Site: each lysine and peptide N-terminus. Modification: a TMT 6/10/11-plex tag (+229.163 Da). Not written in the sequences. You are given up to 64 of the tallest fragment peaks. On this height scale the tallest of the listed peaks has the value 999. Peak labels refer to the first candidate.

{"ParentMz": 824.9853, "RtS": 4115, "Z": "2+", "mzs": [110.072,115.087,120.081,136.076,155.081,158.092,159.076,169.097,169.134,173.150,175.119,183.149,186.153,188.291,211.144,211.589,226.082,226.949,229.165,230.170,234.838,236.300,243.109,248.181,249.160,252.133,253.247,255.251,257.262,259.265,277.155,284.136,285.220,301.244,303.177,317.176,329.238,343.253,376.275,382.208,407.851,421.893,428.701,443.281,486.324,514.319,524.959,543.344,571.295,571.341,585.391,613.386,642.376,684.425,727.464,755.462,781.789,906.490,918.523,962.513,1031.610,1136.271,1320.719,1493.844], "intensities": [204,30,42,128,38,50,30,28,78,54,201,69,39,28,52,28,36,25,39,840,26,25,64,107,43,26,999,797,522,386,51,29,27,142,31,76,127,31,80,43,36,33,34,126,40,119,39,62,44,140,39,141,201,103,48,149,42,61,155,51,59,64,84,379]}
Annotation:
- y1 +R, 175.12
- y3 +GA, 303.18
- y12, 1320.72
- b1 +V, 329.24
- b2 +N, 443.28
- b3 +Q, 571.34
- b4 +A, 642.38
- b5 +I, 755.46
- b6 +Y, 918.52
- b7 +L, 1031.61
- y1-NH3, 158.09
- a1, 301.24
- a3, 543.34
- a5, 727.46
- Imm-Y, 136.08
- whole tag, 230.17
Sequence: VNQAIYLLTTGAR [0.99]
Mods: only the fixed ones
Formula: C71[13C]4H126N19[15N]O21
Theoretical neutral mass: 1647.9511 Da
Precursor mass error: +3.0 ppm
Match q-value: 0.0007
From protein: Ribosomal protein S5 (KIW84_031092, A0A9D4XU33)
Location: 152-164
Species: Pisum sativum
Neutral mass: 1647.956 Da

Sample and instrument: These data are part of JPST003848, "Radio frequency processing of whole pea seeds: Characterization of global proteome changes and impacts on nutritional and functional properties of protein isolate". Sample origin: Lathyrus oleraceus subsp. oleraceus. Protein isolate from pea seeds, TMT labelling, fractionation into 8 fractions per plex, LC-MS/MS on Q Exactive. Conditions of this sample: material: seed protein isolate. Enzyme used for proteolysis: trypsin. Data acquired on Q Exactive.